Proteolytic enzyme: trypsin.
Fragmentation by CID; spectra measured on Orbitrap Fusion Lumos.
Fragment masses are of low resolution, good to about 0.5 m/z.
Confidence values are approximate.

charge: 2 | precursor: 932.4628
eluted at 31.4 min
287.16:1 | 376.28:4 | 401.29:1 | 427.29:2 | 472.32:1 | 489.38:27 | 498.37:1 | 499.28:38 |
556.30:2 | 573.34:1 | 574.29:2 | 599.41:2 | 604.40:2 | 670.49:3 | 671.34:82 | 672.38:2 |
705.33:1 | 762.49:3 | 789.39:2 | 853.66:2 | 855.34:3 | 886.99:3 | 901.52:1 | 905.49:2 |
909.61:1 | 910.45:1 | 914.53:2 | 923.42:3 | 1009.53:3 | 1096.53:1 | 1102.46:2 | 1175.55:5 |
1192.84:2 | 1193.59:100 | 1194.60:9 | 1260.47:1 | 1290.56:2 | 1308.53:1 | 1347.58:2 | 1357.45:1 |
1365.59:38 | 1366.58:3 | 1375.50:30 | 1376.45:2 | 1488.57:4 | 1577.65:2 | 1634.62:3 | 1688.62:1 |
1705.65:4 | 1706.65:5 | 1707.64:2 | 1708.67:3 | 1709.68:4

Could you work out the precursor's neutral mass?
With 1.00728 as the proton mass, (m/z − 1.00728) × 2 = 1862.911 Da.

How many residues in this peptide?
14 amino acid residues.

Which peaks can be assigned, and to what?
376.28: y1; 489.38: y2; 604.40: y3; 762.49: y5; 1009.53: y7; 1193.59: y9; 1365.59: y11; 1577.65: y13; 287.16: b1; 499.28: b3; 556.30: b4; 671.34: b5; 855.34: b7; 1102.46: b9; 1375.50: b12; 1488.57: b13; 1175.55: y9-H2O; 914.53: a8; 923.42: p-H2O(2+); 672.38: b5 M+1; 1194.60: y9 M+1; 1366.58: y11 M+1; 1376.45: b12 M+1

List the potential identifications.
[TMT6plex]-GPDGDPSSC[Carbamidomethyl]GTDLK[TMT6plex], probability 0.99

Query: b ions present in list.
b1, b3, b4, b5, b7, b9, b12 and b13.

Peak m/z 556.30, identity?
The ion observed at m/z 556.30 is b4. It represents the first 4 residues (GPDG), charge 1+.